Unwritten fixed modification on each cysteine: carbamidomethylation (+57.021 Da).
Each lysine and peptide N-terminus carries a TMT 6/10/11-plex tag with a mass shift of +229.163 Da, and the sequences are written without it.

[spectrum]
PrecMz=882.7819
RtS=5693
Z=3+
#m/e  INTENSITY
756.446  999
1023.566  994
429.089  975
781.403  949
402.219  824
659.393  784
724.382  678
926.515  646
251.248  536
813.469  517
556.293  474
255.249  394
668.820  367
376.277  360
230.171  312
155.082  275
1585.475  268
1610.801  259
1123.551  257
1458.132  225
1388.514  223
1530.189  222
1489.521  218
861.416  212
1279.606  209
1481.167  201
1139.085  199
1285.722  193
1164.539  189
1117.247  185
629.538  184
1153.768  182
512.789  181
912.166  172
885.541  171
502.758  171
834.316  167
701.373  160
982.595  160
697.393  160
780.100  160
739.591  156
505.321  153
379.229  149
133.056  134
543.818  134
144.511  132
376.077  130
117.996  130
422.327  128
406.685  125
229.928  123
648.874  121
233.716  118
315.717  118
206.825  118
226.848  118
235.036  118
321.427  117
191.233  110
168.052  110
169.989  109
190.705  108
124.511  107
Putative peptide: GDPGPAGPSGEQGMVGPP[Oxidation]GPPGEK, probability 0.95
Chemical formula: C108[13C]8H182N28[15N]2O38S
Precursor error: +2.9 ppm
Cleavages seen: 12 of 23
Protein match: Collagen, type I, alpha 2 (A0A3Q2FX51)
Location: 779-802
Measured neutral mass: 2645.324 Da
Residues whose order the peaks leave open: G1-D2, P3-G4, P5-A6, P8-Q12, G13-G16, P21-G22
Fragment assignments:
  376.277 y1
  505.321 y2
  659.393 y4
  756.446 y5
  813.469 y6
  926.515 y7
  1023.566 y8
  402.219 b2
  556.293 b4
  724.382 b6
  781.403 b7
  1279.606 b12
  155.082 int(PG)
  230.171 intact tag

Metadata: The sample is from Cyprinodon variegatus. Sample details: run type: fraction series; material: liver; sex: male; TMT mix: 5 ethinyl estradiol 100 ng/L pools and 5 solvent control (DMSO) pools; time: 7 days exposure. Enzyme used for proteolysis: trypsin. The instrument used was LTQ Orbitrap Elite.